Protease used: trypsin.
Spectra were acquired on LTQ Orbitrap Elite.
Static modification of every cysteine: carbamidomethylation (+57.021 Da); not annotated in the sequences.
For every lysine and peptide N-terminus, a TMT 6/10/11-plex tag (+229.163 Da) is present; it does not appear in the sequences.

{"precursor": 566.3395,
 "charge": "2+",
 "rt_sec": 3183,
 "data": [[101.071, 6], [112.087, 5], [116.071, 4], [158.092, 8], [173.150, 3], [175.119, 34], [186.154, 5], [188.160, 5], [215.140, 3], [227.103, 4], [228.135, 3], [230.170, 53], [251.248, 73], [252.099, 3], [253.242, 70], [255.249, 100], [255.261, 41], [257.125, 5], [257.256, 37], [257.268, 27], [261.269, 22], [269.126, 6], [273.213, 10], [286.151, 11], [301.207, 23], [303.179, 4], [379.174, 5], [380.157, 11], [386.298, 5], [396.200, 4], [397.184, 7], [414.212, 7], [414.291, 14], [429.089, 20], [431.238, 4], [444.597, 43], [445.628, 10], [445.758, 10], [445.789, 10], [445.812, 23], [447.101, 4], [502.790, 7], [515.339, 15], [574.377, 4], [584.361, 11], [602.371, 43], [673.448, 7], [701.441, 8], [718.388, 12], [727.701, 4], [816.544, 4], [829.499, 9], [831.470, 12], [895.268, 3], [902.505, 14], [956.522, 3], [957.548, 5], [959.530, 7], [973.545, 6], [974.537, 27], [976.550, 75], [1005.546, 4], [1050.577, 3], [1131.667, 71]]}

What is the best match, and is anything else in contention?
AITSVQQR
How sure: 99%

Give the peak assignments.
101.071: immonium Q | 112.087: immonium R-NH3 | 158.092: y(1)-NH3 | 175.119: y(1) | 230.170: intact tag | 273.213: a(1) | 286.151: y(2)-NH3 | 301.207: b(1) | 303.179: y(2) | 386.298: a(2) | 414.212: y(3)-NH3 | 414.291: b(2) | 431.238: y(3) | 515.339: b(3) | 574.377: a(4) | 584.361: b(4)-H2O | 602.371: b(4) | 673.448: a(5) | 701.441: b(5) | 718.388: y(6) | 829.499: b(6) | 831.470: y(7) | 957.548: b(7) | 1131.667: p

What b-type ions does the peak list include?
b1, b2, b3, b4, b5, b6 and b7.

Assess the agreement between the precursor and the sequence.
The calculated value is m/z 566.3378, and the resulting error is +3.0 ppm.